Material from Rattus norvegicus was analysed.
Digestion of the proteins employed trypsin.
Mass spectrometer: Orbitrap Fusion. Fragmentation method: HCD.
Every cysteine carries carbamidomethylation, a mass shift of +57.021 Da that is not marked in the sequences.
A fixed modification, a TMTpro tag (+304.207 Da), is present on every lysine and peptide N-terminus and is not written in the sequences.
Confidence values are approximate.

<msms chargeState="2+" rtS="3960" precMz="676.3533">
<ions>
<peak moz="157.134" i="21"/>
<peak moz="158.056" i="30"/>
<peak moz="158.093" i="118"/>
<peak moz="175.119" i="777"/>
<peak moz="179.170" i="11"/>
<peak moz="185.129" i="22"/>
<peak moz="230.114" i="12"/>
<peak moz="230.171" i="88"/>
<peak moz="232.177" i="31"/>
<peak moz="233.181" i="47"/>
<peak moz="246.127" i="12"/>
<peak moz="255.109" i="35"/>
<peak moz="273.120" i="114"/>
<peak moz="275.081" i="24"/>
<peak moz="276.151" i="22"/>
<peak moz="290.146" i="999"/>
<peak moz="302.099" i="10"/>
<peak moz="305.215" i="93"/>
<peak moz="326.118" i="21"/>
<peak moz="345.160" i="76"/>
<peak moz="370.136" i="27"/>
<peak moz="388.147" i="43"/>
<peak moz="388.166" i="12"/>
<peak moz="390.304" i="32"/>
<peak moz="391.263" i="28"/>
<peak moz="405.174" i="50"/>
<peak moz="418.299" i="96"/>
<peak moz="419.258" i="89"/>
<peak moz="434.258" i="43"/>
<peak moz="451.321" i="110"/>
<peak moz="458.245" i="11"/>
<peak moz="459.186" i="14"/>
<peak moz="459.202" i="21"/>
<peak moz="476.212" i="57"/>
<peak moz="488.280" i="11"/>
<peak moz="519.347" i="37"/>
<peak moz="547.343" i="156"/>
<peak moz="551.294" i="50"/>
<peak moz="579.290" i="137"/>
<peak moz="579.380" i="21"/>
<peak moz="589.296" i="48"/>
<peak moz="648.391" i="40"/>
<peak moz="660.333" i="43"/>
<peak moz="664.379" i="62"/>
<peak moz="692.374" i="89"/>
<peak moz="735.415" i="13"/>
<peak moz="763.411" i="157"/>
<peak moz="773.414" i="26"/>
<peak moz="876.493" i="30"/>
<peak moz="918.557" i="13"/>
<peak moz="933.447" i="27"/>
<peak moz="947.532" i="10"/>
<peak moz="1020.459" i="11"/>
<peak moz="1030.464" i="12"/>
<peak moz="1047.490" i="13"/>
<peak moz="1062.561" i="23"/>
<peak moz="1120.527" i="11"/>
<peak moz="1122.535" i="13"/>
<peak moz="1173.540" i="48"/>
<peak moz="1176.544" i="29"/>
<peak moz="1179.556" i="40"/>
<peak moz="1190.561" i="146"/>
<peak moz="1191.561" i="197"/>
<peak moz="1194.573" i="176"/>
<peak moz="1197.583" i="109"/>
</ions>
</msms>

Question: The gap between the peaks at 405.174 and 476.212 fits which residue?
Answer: Here the gap is 71.038, a match for alanine (A) with its residue mass of 71.037.

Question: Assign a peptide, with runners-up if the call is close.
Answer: NCLALADDR
How sure: firm, 99%
Other possibilities: none close

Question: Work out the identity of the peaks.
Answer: 290.146 = y2, 175.119 = y1, 763.411 = b4, 579.290 = b2, 158.093 = y1-17, 273.120 = y2-17, 305.215 = whole tag, 419.258 = b1, 692.374 = b3, 345.160 = int. CLA, 664.379 = a3, 476.212 = y4, 405.174 = y3, 551.294 = a2, 589.296 = y5, 388.147 = y3-17, 660.333 = y6, 876.493 = b5, 391.263 = a1, 933.447 = y8, 773.414 = y7, 1062.561 = b7, 185.129 = int. LA, 157.134 = int. LA-28, 459.186 = y4-17, 735.415 = a4, 458.245 = int. CLAL, 947.532 = b6, 302.099 = int. ADD

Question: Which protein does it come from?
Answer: Core histone macro-H2A.1 (Macroh2a1, Q02874), residues 292 to 300.

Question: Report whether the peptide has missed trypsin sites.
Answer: Zero missed sites.

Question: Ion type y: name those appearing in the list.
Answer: y1, y2, y3, y4, y5, y6, y7 and y8.